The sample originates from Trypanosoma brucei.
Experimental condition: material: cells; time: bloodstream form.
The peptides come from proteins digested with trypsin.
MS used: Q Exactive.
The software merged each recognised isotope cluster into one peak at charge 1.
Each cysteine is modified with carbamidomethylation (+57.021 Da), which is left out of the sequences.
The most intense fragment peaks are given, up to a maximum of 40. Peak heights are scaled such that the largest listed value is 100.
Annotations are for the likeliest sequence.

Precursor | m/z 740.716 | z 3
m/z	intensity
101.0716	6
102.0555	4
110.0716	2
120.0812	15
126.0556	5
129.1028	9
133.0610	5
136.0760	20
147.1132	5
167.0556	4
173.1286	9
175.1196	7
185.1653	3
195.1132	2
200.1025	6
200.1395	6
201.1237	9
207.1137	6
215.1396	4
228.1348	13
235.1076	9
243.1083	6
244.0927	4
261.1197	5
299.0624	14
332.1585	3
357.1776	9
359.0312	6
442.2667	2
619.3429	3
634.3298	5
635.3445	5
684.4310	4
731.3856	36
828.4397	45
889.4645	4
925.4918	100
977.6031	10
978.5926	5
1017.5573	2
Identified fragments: imm. E 102.0555 | imm. F 120.0812 | imm. Y 136.0760 | internal IS-CO 173.1286 | y1 175.1196 | internal PP 195.1132 | internal IS 201.1237 | a2 207.1137 | internal AVG 228.1348 | b2 235.1076 | b6 619.3429 | y6 634.3298 | y7 731.3856 | y8 828.4397 | y9 925.4918
Plausible peptides:
  SFISLAVGDEYLPPPPGGTFR | 90%
Formula: C104H154N24O30
Matched intensity: 68%
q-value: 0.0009
Protein match: Cilia-and flagella-associated protein 96 (Tb11.01.4030, Q382W0)
Residues: 47-67
Taxon: Trypanosoma brucei
Precursor neutral mass: 2219.126 Da